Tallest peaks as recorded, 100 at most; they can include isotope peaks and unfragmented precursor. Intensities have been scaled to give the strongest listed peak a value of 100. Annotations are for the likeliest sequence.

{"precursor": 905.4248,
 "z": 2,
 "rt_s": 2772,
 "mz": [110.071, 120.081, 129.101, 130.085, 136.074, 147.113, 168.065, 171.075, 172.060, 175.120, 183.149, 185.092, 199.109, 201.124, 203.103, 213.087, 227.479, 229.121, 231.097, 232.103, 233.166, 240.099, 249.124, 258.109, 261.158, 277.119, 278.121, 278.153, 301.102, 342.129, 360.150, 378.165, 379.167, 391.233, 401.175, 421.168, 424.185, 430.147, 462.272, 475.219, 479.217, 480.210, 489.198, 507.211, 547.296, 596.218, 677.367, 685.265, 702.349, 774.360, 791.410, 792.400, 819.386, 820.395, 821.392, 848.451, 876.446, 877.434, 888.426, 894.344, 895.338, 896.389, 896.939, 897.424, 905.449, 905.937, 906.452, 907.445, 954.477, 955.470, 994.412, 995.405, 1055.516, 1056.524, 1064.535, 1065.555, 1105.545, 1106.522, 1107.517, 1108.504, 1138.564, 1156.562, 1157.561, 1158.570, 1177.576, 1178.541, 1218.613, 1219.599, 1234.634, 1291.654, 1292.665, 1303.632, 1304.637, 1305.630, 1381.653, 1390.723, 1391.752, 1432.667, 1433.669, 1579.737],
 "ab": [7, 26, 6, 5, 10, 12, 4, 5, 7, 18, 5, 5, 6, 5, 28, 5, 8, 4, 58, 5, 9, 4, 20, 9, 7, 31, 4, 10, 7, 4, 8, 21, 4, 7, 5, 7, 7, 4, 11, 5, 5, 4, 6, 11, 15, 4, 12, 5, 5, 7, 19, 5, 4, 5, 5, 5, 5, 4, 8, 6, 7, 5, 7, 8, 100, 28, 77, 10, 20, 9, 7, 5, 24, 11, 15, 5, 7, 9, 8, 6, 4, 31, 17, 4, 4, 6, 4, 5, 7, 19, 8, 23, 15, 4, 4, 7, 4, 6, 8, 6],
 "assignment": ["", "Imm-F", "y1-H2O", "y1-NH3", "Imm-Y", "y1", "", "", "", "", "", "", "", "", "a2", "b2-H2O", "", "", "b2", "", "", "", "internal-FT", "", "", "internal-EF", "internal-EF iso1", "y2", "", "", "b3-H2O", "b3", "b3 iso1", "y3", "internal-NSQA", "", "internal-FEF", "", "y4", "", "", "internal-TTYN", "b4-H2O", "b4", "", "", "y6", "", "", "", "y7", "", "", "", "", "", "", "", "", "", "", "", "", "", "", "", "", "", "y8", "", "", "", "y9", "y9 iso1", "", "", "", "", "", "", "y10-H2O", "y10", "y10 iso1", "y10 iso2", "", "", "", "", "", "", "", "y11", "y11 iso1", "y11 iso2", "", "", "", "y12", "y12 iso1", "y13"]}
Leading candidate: TEFEFTTYNSQALMK
Conf.: high
Elemental formula: C81H120N18O27S | Mass error: +3.3 ppm | Bond coverage: 12 of 14 | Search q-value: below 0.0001 | Source protein: Collagen alpha-5(VI) chain (COL6A5, A0A3Q1LXW3) | Organism: Bos taurus

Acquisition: Taxon: Bos taurus. Sample details: strain: Holstein; material: rumen epithelium. The digesting enzyme was trypsin. Setup: Q Exactive HF, HCD.